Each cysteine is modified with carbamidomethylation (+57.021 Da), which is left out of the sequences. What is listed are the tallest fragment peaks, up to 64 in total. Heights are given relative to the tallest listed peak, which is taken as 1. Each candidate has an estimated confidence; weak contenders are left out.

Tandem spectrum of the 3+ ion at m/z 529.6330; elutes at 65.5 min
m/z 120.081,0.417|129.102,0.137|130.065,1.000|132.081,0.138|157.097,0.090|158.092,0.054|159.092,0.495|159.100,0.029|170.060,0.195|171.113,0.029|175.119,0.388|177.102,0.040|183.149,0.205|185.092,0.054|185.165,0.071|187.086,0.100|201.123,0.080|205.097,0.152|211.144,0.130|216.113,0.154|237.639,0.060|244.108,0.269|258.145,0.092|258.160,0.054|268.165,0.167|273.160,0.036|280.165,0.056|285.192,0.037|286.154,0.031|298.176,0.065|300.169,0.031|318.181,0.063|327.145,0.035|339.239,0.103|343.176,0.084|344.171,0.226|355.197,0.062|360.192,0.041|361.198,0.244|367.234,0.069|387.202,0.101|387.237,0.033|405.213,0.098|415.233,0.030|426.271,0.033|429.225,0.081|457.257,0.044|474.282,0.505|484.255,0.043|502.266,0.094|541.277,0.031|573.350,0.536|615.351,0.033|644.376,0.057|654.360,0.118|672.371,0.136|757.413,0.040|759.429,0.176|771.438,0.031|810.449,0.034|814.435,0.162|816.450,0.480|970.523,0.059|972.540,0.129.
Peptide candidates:
  FGLSPLGVGWVIWR (prob. 0.99)
PTMs: none
Theoretical neutral mass: 1585.8769 Da
Cleavages seen: 12 of 13
Protein match: Glutamate decarboxylase (gadB, B6EJL8)
Species: Aliivibrio salmonicida
Neutral mass: 1585.877 Da
Interpreted peaks: 120.081 [F immonium]; 129.102 [internal GV-CO]; 157.097 [internal GV]; 158.092 [y1-NH3]; 159.092 [W immonium]; 171.113 [internal GL]; 175.119 [y1]; 177.102 [a2]; 183.149 [internal PL-CO]; 185.092 [internal SP]; 187.086 [b2-H2O]; 201.123 [internal LS]; 205.097 [b2]; 211.144 [internal PL]; 216.113 [internal GW-CO]; 244.108 [internal GW]; 258.145 [internal GLS]; 258.160 [internal WV-CO]; 268.165 [internal PLG]; 280.165 [internal LSP-H2O]; 286.154 [internal WV]; 298.176 [internal LSP]; 300.169 [b3-H2O]; 318.181 [b3]; 343.176 [internal VGW]; 344.171 [y2-NH3]; 355.197 [internal GLSP]; 361.198 [y2]; 367.234 [internal PLGV]; 387.202 [b4-H2O]; 405.213 [b4]; 457.257 [y3-NH3]; 474.282 [y3]; 484.255 [b5-H2O]; 502.266 [b5]; 573.350 [y4]; 615.351 [b6]; 644.376 [a7]; 654.360 [b7-H2O]; 672.371 [b7]; 759.429 [y5]; 771.438 [b8]; 810.449 [b9-H2O]; 816.450 [y6]; 972.540 [y8]

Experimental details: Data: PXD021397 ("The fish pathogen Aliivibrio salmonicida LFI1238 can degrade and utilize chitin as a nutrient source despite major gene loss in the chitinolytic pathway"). The sample analysed here came from Aliivibrio salmonicida LFI1238. Recorded for this sample: strain: LFI1238; medium: minimal medium with 1% beta-chitin as sole carbon source; time: mid-exponential phase. Peptides were produced with trypsin as the protease. Fragmentation was carried out by HCD, with Q Exactive as the instrument.